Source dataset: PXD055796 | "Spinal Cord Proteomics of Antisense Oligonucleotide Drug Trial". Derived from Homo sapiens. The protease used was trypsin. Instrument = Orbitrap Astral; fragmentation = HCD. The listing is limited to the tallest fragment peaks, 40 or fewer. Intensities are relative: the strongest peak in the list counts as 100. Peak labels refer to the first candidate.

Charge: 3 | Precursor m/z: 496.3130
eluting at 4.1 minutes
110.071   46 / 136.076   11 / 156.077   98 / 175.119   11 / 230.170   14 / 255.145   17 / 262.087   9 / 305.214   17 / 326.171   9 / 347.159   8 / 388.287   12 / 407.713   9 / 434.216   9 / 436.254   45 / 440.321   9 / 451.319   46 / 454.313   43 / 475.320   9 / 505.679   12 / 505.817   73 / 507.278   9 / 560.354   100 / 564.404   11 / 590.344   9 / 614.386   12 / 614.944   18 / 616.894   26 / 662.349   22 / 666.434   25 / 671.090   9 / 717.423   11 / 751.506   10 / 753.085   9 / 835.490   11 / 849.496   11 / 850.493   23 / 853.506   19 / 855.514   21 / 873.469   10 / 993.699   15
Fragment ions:
| m/z | ion |
|---|---|
| 110.071 | immonium H |
| 156.077 | y1 |
| 255.145 | y2 |
| 305.214 | tag ion |
| 326.171 | PDL internal |
| 454.313 | b3++ |
| 475.320 | b2 |
| 560.354 | b5++ |
| 616.894 | b6++ |
| 666.434 | b7++ |
Interpretation: (+304.21)-VAK(+304.21)PDLVH
How sure: confident
Other candidates: none
Modified residues: a TMTpro tag on the N-terminus and a TMTpro tag on K3
Error: +0.5 ppm
Bond coverage: 5 of 7
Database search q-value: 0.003
Organism: Homo sapiens
Precursor neutral mass: 1485.917 Da
Cleavage: one end was not made by the enzyme